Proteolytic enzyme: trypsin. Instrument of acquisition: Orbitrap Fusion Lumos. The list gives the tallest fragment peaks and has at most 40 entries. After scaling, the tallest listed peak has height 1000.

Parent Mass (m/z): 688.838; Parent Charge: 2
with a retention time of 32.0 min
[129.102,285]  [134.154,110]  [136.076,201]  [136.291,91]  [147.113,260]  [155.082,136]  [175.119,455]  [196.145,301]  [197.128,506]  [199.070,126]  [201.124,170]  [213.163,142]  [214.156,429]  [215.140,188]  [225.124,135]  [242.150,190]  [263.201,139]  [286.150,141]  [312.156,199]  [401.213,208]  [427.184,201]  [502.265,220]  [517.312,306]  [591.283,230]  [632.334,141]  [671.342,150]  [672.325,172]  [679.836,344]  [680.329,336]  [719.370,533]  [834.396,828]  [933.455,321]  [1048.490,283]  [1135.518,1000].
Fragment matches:
m/z 175.12: y1 +R
m/z 517.31: y4 +TIQ
m/z 632.33: y5 +D
m/z 719.37: y6 +S
m/z 834.40: y7 +D
m/z 933.46: y8 +V
m/z 1048.49: y9 +D
m/z 1135.52: y10 +S
m/z 242.15: b2 +QL
m/z 286.15: y2-NH3
m/z 225.12: b2-NH3
m/z 312.16: b3-NH3
m/z 427.18: b4-NH3
m/z 214.16: a2
m/z 679.84: precursor-H2O^2
m/z 680.33: precursor-NH3^2
m/z 197.13: int(TI-H2O)
m/z 201.12: int(LS)
m/z 215.14: int(TI)
Possible sequences:
* QLSDVDSDTIQR (confidence 99%)
Modifications: none; Explained intensity: 71%; Cleavages seen: 8 of 11; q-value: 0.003